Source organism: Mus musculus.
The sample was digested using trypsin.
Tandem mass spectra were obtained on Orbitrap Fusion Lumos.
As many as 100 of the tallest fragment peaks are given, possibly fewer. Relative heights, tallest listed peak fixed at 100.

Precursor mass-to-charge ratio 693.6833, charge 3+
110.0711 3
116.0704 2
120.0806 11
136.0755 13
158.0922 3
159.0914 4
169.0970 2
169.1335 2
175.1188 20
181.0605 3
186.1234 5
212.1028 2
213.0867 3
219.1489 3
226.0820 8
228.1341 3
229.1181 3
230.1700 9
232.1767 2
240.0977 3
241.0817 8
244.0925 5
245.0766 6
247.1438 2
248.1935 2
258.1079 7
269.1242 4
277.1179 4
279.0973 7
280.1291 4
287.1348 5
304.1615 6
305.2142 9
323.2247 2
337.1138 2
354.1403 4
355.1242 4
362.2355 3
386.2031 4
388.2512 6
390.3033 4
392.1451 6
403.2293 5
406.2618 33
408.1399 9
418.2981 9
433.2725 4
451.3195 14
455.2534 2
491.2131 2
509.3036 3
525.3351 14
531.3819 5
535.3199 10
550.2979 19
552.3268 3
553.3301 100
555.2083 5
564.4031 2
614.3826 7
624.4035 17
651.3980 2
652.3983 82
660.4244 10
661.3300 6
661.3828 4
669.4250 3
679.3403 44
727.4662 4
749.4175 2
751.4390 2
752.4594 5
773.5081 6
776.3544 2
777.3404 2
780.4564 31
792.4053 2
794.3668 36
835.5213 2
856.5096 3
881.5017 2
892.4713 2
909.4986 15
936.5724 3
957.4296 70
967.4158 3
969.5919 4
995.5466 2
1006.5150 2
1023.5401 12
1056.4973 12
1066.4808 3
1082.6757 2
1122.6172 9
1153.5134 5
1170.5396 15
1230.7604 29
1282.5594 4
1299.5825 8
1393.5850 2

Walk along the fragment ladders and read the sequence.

The precursor has m/z 693.6833 and charge 3+, which gives a neutral mass of 2078.028 Da.

In the y series, reading runs from the C-terminus and begins at water plus a proton (19.018):
y1 175.1188: +156.1010 = R
y2 304.1615: +129.0427 = E
y3 403.2293: +99.0678 = V
y4 550.2979: +147.0686 = F
y5 679.3403: +129.0424 = E
y6 794.3668: +115.0265 = D
y7 957.4296: +163.0628 = Y
y8 1056.4973: +99.0677 = V
y9 1170.5396: +114.0423 = N
y10 1299.5825: +129.0429 = E
Taking the last y ion from MH+ leaves 779.45 = an unassigned stretch

b series | from N-terminus | start H+ (1.007):
b1 406.2618: +405.2545 = T with the terminal +304.21
b2 553.3301: +147.0683 = F
b3 652.3983: +99.0682 = V
b4 780.4564: +128.0581 = Q
b5 909.4986: +129.0422 = E
b6 1023.5401: +114.0415 = N
b7 1122.6172: +99.0771 = V

This spectrum was matched to [+304.2071]-TFVQENVYDEFVER, which has a computed mass of 2078.028 Da.

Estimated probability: 0.99
Peaks accounted for: imm(F) 120.0806 | imm(Y) 136.0755 | y(1)-NH3 158.0922 | y(1) 175.1188 | int FV-CO 219.1489 | int EN-H2O 226.0820 | int VQ 228.1341 | int VE 229.1181 | int QE-H2O 240.0977 | int EN 244.0925 | int DE 245.0766 | int FV 247.1438 | int QE 258.1079 | int EF 277.1179 | int YD 279.0973 | y(2)-NH3 287.1348 | y(2) 304.1615 | tag ion 305.2142 | y(3)-NH3 386.2031 | int DEF 392.1451 | y(3) 403.2293 | b(1) 406.2618 | int YDE 408.1399 | int DEFV 491.2131 | a(2) 525.3351 | b(2)-H2O 535.3199 | y(4) 550.2979 | b(2) 553.3301 | int YDEF 555.2083 | a(3) 624.4035 | b(3) 652.3983 | y(5)-H2O 661.3300 | y(5) 679.3403 | a(4) 752.4594 | y(6)-H2O 776.3544 | y(6)-NH3 777.3404 | b(4) 780.4564 | y(6) 794.3668 | a(5) 881.5017 | b(5)-NH3 892.4713 | b(5) 909.4986 | y(7) 957.4296 | a(6) 995.5466 | b(6)-NH3 1006.5150 | b(6) 1023.5401 | y(8) 1056.4973 | b(7) 1122.6172 | y(9)-NH3 1153.5134 | y(9) 1170.5396 | y(10)-NH3 1282.5594 | y(10) 1299.5825